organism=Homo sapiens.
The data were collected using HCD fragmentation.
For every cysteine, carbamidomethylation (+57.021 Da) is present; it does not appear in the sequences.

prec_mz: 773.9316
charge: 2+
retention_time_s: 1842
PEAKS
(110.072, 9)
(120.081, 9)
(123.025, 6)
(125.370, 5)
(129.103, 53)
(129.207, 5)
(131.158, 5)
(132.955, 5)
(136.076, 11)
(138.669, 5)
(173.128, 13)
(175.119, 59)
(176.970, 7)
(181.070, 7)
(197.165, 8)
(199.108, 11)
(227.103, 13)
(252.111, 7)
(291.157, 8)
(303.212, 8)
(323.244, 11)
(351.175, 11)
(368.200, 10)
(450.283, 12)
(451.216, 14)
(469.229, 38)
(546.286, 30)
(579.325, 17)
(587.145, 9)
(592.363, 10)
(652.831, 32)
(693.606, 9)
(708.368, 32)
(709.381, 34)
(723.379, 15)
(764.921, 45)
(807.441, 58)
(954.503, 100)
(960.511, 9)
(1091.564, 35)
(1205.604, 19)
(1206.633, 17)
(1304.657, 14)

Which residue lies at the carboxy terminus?
R (arginine).

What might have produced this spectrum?
RLVSHFVEEFKR
Match probability: 99%
Not ruled out: none found

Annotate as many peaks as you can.
m/z 954.503: y7
m/z 175.119: y1
m/z 807.441: y6
m/z 764.921: precursor-H2O++
m/z 1091.564: y8
m/z 708.368: y5
m/z 546.286: y8++
m/z 579.325: y4
m/z 450.283: y3
m/z 120.081: imm(F)
m/z 110.072: imm(H)
m/z 303.212: y2

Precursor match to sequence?
theoretical_mz=773.9281; error=+4.6 ppm.

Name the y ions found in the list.
y1, y2, y3, y4, y5, y6, y7 and y8.

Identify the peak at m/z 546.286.
m/z 546.286 represents y8++, namely the last 8 residues (HFVEEFKR), charge 2+.